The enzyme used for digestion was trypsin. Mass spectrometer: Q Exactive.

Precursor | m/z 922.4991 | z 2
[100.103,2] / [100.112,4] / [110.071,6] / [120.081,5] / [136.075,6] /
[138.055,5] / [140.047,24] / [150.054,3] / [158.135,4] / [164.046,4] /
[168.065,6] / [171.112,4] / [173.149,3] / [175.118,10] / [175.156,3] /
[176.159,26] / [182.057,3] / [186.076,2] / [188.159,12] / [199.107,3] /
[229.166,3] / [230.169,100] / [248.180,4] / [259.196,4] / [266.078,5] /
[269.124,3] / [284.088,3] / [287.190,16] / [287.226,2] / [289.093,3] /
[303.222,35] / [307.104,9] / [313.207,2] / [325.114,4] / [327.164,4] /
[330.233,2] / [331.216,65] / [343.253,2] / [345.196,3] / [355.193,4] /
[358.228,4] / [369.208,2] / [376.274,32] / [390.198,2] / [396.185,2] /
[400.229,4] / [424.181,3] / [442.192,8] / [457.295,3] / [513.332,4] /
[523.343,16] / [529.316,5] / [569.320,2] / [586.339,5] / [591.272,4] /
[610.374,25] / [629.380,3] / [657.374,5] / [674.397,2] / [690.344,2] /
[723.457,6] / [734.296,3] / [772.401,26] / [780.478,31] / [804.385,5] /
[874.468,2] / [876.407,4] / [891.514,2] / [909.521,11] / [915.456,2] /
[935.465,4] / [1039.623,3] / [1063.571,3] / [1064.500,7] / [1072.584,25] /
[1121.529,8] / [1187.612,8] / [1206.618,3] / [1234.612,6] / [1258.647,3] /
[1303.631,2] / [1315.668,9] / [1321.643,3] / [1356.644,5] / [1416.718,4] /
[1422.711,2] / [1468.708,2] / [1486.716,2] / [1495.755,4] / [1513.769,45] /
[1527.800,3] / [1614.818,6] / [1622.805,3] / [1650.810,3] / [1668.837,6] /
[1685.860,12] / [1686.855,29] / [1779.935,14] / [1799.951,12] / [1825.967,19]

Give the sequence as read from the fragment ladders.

The uncharged mass of the precursor at m/z 922.4991 (2+) is 1842.984 Da.

Starting from water plus a proton (19.018), the y series reads from the C-terminus:
y1 376.274: +357.256 = K(+229.16)
y2 523.343: +147.069 = F
y3 610.374: +87.031 = S
y4 723.457: +113.083 = L/I
y5 780.478: +57.021 = G
y6 909.521: +129.043 = E
y7 1072.584: +163.063 = Y
y8 1187.612: +115.028 = D
y9 1258.647: +71.035 = A
y10 1315.668: +57.021 = G
y11 1416.718: +101.050 = T
y12 1513.769: +97.051 = P
From the end of the y ladder to the whole peptide (MH+): 330.22 = T with the terminal +229.16

b ions in order from the N-terminus, measured from a proton (1.007):
b1 331.216: +330.209 = T with the terminal +229.16
b3 529.316: +198.100 = a gap that could be P + T
b4 586.339: +57.023 = G
b5 657.374: +71.035 = A
b6 772.401: +115.027 = D
b7 935.465: +163.064 = Y
b8 1064.500: +129.035 = E
b9 1121.529: +57.029 = G
b10 1234.612: +113.083 = L/I
b11 1321.643: +87.031 = S
b12 1468.708: +147.065 = F
From the end of the b ladder to the whole peptide (MH+, less water): 357.27 = K(+229.16)

It matches [TMT6plex]-TPTGADYEGLSFK[TMT6plex], which is 1842.977 Da by calculation. The masses do not tell L from I, so that choice is not read from the ladders.

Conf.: 99%
Fragment ions:
120.081 immonium F
136.075 immonium Y
171.112 int(GL)
199.107 int(PT)
230.169 whole tag
303.222 a(1)+
327.164 int(PTGA)
331.216 b(1)+
376.274 y(1)+
442.192 int(PTGAD)
523.343 y(2)+
529.316 b(3)+
586.339 b(4)+
610.374 y(3)+
629.380 a(5)+
657.374 b(5)+
723.457 y(4)+
772.401 b(6)+
780.478 y(5)+
891.514 y(6)-H2O+
909.521 y(6)+
935.465 b(7)+
1064.500 b(8)+
1072.584 y(7)+
1121.529 b(9)+
1187.612 y(8)+
1206.618 a(10)+
1234.612 b(10)+
1258.647 y(9)+
1303.631 b(11)-H2O+
1315.668 y(10)+
1321.643 b(11)+
1416.718 y(11)+
1468.708 b(12)+
1495.755 y(12)-H2O+
1513.769 y(12)+